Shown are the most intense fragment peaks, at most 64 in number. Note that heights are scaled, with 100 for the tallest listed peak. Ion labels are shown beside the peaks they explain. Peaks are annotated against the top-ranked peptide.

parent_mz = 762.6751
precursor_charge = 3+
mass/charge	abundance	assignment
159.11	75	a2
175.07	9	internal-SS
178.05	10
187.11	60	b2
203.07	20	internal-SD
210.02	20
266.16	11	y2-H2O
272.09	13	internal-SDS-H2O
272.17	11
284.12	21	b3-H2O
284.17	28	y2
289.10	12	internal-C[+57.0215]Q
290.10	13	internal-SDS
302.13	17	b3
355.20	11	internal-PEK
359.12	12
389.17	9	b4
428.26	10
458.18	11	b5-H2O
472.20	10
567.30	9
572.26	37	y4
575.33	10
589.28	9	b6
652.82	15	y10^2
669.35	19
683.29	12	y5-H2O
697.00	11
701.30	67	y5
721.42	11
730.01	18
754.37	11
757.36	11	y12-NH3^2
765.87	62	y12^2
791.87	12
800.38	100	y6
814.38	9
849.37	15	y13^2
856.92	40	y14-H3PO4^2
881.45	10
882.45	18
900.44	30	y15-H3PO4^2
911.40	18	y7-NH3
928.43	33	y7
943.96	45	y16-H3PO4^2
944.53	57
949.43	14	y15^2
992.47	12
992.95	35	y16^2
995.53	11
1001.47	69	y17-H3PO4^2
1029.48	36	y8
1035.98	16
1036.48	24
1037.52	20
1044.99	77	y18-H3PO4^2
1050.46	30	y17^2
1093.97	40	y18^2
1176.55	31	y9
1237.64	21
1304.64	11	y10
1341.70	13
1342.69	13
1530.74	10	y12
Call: VSDSSLS[+79.9663]PEKFTQVEC[+57.0215]QHK
Estimated confidence: 0.99
Close rivals: none
Formula: C93H149N26O37PS
Calculated monoisotopic mass: 2285.0035 Da
Backbone bonds with an ion: 14 of 18
From protein: Telomere-associated protein RIF1 (Rif1, Q6PR54)
Residues whose order the peaks leave open: S5-L6, P8-E9, C16-Q17, H18-K19

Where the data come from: The analysed material came from Mus musculus. Recorded for this sample: strain: E14TG2a embryonic stem cells; material: nuclear extract; genotype: control (no tagged E2F6); treatment: anti-HA immunoprecipitation. Spectra from Q Exactive Plus.